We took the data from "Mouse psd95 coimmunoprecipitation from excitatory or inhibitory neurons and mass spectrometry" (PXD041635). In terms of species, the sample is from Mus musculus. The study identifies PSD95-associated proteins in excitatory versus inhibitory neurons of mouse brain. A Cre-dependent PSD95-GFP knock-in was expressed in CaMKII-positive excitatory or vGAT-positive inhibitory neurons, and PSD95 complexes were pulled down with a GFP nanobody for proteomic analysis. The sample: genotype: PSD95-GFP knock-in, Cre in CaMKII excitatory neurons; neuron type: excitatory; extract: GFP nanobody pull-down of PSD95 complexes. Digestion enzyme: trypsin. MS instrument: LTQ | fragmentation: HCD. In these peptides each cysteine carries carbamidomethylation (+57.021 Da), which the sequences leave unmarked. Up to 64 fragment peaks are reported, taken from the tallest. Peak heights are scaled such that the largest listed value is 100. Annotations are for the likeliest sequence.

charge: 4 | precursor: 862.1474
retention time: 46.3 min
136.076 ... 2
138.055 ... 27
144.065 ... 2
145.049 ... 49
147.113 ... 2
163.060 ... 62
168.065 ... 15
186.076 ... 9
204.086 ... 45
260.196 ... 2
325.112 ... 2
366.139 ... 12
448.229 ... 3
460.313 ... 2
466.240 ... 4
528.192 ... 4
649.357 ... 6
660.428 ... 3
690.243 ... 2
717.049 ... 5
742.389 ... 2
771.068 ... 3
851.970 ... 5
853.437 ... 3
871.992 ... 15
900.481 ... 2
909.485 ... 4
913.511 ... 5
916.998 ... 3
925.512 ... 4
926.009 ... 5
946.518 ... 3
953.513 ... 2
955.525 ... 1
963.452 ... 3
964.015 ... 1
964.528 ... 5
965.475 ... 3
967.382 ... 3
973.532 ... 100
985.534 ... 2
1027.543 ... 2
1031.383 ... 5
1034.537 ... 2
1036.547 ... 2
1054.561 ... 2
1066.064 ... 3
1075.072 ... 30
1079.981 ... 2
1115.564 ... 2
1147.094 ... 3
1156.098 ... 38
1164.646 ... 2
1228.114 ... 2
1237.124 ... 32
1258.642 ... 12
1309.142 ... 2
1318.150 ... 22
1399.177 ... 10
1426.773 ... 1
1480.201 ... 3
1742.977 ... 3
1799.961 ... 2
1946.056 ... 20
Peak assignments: 973.53 is Y1 2+ | 204.09 is HexNAc | 1156.10 is Y3 2+ | 1237.12 is Y4 2+ | 1075.07 is Y2 2+ | 138.06 is HexNAc fragment | 1318.15 is Y5 2+ | 1946.06 is Y1 | 871.99 is Y0 2+ | 168.07 is HexNAc-2H2O | 366.14 is HexHexNAc | 186.08 is HexNAc-H2O | 649.36 is Y1 3+ | 717.05 is Y2 3+ | 528.19 is Hex2HexNAc | 1742.98 is Y0 | 771.07 is Y3 3+ | 660.43 is y6 | 742.39 is b6 | 460.31 is y4 | 260.20 is y2 | 147.11 is y1 | 144.07 is HexNAc fragment
ID: KDSPWKQN(HexNAc2Hex8)VSLSILK
Estimated confidence: 0.90
Modified residues: an N-glycan of composition HexNAc2Hex8 on N8
Theoretical neutral mass: 3444.5540 Da
Precursor error: +1.9 ppm
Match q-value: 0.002
Taxon: Mus musculus
Order not fixed by the main ion series: K1-K6, Q7-V9, S10-L11, S12-I13